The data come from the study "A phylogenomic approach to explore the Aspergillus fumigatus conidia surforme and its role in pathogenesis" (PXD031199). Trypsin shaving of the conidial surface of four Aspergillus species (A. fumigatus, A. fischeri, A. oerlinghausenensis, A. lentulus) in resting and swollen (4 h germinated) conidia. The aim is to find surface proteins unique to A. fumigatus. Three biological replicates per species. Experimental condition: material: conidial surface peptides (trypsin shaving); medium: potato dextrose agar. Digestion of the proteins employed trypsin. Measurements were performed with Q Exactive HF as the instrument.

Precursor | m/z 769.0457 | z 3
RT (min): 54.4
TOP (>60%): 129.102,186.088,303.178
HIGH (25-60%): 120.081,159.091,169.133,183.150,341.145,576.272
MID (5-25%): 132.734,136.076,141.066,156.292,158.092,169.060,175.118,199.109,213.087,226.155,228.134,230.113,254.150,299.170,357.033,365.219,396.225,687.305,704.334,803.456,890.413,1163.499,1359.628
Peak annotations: 175.118 -> y1 | 303.178 -> y2 | 576.272 -> y5 | 704.334 -> y6 | 890.413 -> y7 | 1163.499 -> y10 | 1359.628 -> y12 | 186.088 -> b2 | 299.170 -> b3 | 396.225 -> b4 | 687.305 -> y6-17 | 169.060 -> b2-17 | 158.092 -> a2 | 213.087 -> int. PD | 228.134 -> int. NL | 341.145 -> int. PDQ | 365.219 -> int. PPVA | 159.091 -> Imm-W
First choice: ANLPLPDQPPVASDWQSADQR
Match probability: 99%
Modified residues: none; Elemental formula: C100H153N29O34; Theoretical neutral mass: 2304.1135 Da; Precursor error: +0.8 ppm; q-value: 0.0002; Observed mass: 2304.115 Da; Stretches of unproven order: A1-N2, L5-P9, P10-V11, A12-D14, S17-D19